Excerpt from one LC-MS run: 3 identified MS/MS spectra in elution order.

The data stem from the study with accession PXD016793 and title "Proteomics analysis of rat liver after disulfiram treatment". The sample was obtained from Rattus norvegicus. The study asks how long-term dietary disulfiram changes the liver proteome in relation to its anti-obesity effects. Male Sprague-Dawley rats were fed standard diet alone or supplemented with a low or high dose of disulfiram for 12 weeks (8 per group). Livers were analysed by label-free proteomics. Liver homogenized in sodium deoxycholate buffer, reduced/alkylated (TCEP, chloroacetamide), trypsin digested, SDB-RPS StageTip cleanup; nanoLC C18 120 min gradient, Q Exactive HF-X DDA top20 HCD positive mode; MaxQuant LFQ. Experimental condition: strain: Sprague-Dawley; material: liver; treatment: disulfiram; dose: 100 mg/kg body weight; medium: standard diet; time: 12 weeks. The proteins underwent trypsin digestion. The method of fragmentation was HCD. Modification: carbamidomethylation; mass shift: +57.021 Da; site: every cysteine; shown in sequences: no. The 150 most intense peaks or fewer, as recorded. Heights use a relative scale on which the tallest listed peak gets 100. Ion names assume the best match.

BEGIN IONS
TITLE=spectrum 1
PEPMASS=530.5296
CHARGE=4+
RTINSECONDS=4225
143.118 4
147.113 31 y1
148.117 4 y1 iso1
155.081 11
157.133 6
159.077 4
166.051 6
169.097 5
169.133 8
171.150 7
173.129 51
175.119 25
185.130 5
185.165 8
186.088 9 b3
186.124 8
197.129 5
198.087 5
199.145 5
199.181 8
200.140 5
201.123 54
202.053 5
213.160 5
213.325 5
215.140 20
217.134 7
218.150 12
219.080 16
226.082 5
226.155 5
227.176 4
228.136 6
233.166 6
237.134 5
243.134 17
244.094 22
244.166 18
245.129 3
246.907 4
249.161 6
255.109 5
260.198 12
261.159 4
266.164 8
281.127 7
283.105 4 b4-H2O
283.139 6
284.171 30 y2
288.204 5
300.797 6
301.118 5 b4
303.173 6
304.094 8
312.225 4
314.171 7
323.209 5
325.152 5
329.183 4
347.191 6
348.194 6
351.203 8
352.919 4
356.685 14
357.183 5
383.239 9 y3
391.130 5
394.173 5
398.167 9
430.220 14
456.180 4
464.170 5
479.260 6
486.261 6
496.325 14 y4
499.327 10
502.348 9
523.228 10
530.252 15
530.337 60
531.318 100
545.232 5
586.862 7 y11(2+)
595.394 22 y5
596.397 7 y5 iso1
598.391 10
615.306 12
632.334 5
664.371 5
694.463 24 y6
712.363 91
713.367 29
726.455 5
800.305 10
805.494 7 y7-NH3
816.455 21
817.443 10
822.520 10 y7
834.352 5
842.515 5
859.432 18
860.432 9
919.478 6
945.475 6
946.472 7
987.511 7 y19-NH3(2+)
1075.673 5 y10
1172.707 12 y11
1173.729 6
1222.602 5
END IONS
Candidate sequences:
* GAGDAM[Oxidation]ENGKPGPVQVVLVHK, probability 99%
PTMs: oxidation on M6
Theoretical neutral mass: 2118.0892 Da
Error: +0.1 ppm
Share of listed intensity explained: 16%
Measured neutral mass: 2118.089 Da

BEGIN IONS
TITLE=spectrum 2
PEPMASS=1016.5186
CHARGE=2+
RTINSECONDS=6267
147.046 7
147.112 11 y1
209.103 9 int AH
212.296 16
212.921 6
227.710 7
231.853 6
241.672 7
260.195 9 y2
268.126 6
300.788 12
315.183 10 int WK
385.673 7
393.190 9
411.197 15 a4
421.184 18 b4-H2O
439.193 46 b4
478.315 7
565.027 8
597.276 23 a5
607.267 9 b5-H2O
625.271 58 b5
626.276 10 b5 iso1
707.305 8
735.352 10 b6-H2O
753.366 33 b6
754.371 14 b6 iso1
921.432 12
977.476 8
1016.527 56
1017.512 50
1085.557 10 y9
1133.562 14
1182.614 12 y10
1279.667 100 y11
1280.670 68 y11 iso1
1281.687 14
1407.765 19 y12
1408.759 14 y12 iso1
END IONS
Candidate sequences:
* ETAHWKPPPWNDVDVLK, probability 90%
PTMs: none
Theoretical neutral mass: 2031.0214 Da
Error: +0.6 ppm
Share of listed intensity explained: 66%
Measured neutral mass: 2031.023 Da

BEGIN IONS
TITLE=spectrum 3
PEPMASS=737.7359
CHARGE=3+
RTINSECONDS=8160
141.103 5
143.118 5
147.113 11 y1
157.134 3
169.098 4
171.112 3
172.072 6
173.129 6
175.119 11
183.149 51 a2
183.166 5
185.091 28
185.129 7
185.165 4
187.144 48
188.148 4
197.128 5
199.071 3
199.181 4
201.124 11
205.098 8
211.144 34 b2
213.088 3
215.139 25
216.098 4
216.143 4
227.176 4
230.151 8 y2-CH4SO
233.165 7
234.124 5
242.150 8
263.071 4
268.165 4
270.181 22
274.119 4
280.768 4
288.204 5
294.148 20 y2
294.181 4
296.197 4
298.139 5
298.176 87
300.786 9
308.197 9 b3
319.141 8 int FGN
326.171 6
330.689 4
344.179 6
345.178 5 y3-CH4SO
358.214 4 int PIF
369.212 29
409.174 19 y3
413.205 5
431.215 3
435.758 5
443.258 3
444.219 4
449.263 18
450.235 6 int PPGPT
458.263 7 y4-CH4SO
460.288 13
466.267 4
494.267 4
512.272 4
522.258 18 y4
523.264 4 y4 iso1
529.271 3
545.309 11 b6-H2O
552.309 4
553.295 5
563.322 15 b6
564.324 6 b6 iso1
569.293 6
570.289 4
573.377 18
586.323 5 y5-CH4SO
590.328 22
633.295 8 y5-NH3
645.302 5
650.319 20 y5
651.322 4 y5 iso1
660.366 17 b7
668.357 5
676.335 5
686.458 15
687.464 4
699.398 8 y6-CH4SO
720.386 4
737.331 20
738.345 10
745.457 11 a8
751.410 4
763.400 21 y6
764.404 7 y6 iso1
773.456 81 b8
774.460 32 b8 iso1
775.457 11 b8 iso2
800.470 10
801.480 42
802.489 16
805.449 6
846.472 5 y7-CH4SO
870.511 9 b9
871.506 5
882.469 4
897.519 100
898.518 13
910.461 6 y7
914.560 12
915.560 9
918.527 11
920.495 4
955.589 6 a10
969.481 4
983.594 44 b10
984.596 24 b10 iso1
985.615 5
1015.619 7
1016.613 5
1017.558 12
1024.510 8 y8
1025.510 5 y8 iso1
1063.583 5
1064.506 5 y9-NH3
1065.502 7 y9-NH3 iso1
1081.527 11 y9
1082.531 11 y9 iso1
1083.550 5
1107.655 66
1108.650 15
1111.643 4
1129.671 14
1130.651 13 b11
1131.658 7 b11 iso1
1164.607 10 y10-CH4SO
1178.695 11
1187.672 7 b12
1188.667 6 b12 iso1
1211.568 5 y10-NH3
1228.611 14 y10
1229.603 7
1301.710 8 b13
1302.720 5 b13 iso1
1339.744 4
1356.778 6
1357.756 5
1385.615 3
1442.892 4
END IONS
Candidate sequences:
* LPPGPTPLPIFGNFLQIDM[Oxidation]K, probability 98%
PTMs: oxidation on M19
Theoretical neutral mass: 2210.1809 Da
Error: +2.2 ppm
Share of listed intensity explained: 40%
Measured neutral mass: 2210.186 Da